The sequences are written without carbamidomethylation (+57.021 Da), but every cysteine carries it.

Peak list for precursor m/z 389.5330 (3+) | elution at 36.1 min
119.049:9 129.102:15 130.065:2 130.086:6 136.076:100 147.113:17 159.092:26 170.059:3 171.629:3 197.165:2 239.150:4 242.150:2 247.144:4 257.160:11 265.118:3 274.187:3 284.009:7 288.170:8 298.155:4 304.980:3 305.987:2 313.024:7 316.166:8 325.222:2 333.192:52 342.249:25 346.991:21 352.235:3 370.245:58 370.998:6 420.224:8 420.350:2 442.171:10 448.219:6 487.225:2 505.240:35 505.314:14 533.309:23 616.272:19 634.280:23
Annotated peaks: y1 +K = 147.113 | y2 +W = 333.192 | y3 +D = 448.219 | y4 +G = 505.240 | y5 +E = 634.280 | b3 +KGA = 257.160 | b4 +I = 370.245 | b5 +Y = 533.309 | y1-H2O = 129.102 | y1-NH3 = 130.086 | y2-NH3 = 316.166 | y4-H2O = 487.225 | y5-H2O = 616.272 | b3-H2O = 239.150 | b4-H2O = 352.235 | a4 = 342.249 | a5 = 505.314 | int. GAI = 242.150 | Y immonium = 136.076 | W immonium = 159.092
Best hit: KGAIYEGDWK [0.99]
Mods: none
Elemental formula: C54H79N13O16
Calculated mass: 1165.5768 Da
Precursor mass error: +0.3 ppm
Intensity explained: 80%
Protein: MORN repeat-containing protein 3 (MORN3, Q6PF18)
Precursor neutral mass: 1165.577 Da
Order not shown by the fragments: K1-A3

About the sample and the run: The sample under study is from Homo sapiens. The peptides come from proteins digested with trypsin. Fragmented using HCD.